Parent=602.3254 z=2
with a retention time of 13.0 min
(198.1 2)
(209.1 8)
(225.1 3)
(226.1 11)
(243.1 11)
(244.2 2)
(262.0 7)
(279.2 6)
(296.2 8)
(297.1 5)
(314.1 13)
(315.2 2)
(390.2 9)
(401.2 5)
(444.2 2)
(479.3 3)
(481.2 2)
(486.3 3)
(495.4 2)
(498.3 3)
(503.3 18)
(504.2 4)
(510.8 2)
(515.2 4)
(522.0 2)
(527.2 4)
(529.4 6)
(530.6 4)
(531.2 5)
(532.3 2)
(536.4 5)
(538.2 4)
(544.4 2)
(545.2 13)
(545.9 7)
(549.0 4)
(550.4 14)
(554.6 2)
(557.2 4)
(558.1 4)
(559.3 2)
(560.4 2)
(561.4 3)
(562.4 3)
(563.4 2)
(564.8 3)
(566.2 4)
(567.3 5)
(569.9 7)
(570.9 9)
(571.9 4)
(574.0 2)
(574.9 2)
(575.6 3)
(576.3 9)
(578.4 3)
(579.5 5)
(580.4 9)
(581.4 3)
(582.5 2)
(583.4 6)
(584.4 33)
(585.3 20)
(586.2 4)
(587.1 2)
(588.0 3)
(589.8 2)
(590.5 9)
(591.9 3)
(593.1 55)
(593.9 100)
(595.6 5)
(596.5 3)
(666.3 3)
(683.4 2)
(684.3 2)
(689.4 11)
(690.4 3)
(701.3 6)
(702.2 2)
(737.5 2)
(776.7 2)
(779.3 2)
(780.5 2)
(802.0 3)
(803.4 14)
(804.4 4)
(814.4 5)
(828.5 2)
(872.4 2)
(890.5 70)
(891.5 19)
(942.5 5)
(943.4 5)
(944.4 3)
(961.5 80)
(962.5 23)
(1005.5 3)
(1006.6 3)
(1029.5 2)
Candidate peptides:
#1 NKASNSVLQSR, high, 99%
Formula: C48H86N18O18
Explained intensity: 50%
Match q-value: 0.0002
Observed mass: 1202.636 Da
Peptide ends: one end was not made by the enzyme
Order not shown by the fragments: S6-V7
Ion assignments: y9 = 961.5 | y8 = 890.5 | precursor-H2O++ = 593.1 | y9 iso1 = 962.5 | y8 iso1 = 891.5 | y4 = 503.3 | y7 = 803.4 | y10++ = 545.2 | b3 = 314.1 | y6 = 689.4 | b2 = 243.1 | b2-NH3 = 226.1 | y3 = 390.2 | b3-H2O = 296.2 | y2 = 262.0 | b7 = 701.3 | b4 = 401.2 | b9 = 942.5 | b8 = 814.4 | b5 = 515.2 | y7 iso1 = 804.4 | y4 iso1 = 504.2 | b2-H2O = 225.1 | y6 iso1 = 690.4 | b5-NH3 = 498.3 | b7 iso1 = 702.2 | b7-NH3 = 684.3 | y8-H2O = 872.4 | b7-H2O = 683.4 | b10 = 1029.5

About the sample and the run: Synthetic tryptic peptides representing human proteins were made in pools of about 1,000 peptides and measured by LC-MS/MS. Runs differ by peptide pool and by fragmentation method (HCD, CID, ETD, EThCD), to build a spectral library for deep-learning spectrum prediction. Sample conditions: run type: standard; material: synthetic tryptic peptide pool. Fragment spectra were generated by CID and measured on Orbitrap Fusion ETD. Fragment tolerance: 0.5 m/z. The peptides are synthetic standards.